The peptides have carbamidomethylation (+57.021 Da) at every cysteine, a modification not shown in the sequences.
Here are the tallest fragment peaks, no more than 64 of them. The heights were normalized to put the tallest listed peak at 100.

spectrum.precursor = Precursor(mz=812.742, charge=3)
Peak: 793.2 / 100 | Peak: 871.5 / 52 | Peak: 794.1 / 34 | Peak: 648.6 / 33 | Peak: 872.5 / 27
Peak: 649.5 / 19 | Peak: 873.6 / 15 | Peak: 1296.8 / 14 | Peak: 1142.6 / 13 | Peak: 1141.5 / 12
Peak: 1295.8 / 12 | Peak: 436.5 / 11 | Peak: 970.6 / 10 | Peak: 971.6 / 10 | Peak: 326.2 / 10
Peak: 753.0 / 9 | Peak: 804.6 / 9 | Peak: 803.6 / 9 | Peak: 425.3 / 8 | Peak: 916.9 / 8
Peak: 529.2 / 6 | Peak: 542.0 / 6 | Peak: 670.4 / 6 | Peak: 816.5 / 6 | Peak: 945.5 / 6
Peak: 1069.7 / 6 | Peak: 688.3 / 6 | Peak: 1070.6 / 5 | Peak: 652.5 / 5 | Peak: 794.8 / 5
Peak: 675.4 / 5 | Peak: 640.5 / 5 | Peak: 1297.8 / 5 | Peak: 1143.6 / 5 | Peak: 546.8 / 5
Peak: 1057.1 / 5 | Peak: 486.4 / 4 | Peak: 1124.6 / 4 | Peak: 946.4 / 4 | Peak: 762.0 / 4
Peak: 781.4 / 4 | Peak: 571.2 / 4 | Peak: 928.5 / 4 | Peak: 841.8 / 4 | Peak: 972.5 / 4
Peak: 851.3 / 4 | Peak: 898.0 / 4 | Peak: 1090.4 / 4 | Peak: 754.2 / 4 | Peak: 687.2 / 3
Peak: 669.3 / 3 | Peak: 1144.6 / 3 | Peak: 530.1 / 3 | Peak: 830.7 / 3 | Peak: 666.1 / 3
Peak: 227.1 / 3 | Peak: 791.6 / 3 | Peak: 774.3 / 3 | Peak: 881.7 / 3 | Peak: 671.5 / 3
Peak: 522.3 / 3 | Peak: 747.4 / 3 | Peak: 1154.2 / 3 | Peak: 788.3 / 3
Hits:
1) GNEDTAVEEPVPEVVPVQVETAK (confidence 0.90)
Share of listed intensity explained: 34%
Bond coverage: 8 of 22
Termini: one end was not made by the enzyme
Residues whose order the peaks leave open: G1-V7, P10-V11, P12-E13, P16-V17, Q18-K23
Fragment matches:
y8: 871.5
y8²⁺: 436.5
y9: 970.6
y10: 1069.7
y12: 1295.8
y12²⁺: 648.6
b7: 687.2
b8: 816.5
b9: 945.5
b11: 1141.5
b17²⁺: 881.7
b7-H2O: 669.3
b7-NH3: 670.4
b9-NH3: 928.5
b7-NH3 iso1: 671.5
y8 iso1: 872.5
b9 iso1: 946.4

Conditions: The sample comes from Homo sapiens. Sample conditions: strain: HEK293 Flp-In T-REx; material: centrosome-nucleus complexes; extract: streptavidin pull-down (BioID). The proteins underwent trypsin digestion. Spectra were acquired by CID fragmentation; the instrument was Orbitrap Fusion. Expect fragment mass errors of up to 0.5 m/z.